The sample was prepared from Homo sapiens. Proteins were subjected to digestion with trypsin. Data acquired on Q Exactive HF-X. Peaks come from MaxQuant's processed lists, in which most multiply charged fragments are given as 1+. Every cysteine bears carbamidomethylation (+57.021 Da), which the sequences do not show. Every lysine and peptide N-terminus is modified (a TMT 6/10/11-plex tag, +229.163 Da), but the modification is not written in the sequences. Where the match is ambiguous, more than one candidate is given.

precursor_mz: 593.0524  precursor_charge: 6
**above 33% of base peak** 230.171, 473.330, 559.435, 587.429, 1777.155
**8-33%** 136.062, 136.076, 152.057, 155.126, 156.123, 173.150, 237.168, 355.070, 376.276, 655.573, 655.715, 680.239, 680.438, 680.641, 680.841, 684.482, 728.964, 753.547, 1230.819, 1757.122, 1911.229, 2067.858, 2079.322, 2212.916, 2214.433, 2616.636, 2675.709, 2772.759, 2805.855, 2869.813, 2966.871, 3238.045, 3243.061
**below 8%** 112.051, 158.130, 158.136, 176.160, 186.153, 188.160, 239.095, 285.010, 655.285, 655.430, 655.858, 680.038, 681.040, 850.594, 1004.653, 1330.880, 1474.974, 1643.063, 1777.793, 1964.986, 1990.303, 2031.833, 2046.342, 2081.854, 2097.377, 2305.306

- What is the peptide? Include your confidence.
  KPPPPAKAPAPKPELIAAEKK
Probability: 0.99

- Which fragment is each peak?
  y1 at 376.28, y5 at 1004.65, y7 at 1230.82, y8^2+ at 680.44, y9^2+ at 728.96, y11 at 1911.23, y13 at 2079.32, y17 at 2675.71, y18 at 2772.76, y19 at 2869.81, y20 at 2966.87, b1 at 587.43, b2 at 684.48, b8 at 1474.97, b10 at 1643.06, b12 at 2097.38, a1 at 559.44, a3 at 753.55, precursor^2+ at 1777.16, intact tag at 230.17